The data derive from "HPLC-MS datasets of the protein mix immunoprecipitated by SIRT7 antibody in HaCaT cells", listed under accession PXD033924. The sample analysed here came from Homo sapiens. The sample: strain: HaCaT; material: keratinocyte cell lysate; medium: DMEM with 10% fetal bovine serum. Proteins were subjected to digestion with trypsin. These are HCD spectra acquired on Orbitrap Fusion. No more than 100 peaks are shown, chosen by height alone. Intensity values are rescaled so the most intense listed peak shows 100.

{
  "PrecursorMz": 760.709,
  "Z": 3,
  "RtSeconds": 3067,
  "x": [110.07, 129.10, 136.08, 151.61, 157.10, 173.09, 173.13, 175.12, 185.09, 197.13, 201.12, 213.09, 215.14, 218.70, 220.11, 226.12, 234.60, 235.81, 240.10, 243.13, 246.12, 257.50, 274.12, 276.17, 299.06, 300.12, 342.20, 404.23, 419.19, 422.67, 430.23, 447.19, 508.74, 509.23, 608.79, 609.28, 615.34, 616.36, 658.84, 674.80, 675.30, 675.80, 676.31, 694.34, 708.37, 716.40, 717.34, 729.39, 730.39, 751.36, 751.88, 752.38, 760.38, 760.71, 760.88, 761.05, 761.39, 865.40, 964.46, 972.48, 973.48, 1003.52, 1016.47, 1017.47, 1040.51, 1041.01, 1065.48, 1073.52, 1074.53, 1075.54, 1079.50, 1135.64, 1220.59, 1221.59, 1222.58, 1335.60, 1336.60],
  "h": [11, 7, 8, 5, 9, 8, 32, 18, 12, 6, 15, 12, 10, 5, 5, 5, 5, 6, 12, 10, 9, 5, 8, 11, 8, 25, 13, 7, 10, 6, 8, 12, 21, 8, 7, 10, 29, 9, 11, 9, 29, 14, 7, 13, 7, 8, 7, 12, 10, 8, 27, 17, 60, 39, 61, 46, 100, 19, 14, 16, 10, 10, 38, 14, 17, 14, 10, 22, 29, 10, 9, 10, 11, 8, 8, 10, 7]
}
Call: SIAADHKDLIHDVSFDFHGR
Confidence in the match: good
Calculated monoisotopic mass: 2279.1083 Da | Matched intensity: 39% | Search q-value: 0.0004 | From protein: Nucleoporin SEH1 (SEH1L, Q96EE3) | Residues: 6-25 | Species: Homo sapiens | Neutral mass: 2279.105 Da
Assignments:
ion	m/z
H immonium	110.07
a2	173.13
y1	175.12
b2	201.12
int(DLI)	342.20
y10^2	608.79
b12^2	658.84
b13^2	708.37
b14^2	751.88
b14^2 isotope	752.38
p^3	760.71
p^3 isotope	761.05
p^3 2nd isotope	761.39
y7	865.40
y8	964.46
b18-NH3^2	1016.47
y18^2	1040.51
y18^2 isotope	1041.01
y9	1079.50
Probable second peptide in the scan: SPDFTNENPLETR (2+), giving y2 276.17, b3 300.12, b4 447.19, y5 615.34, y6 729.39, y8 972.48, y9 1073.52, y10 1220.59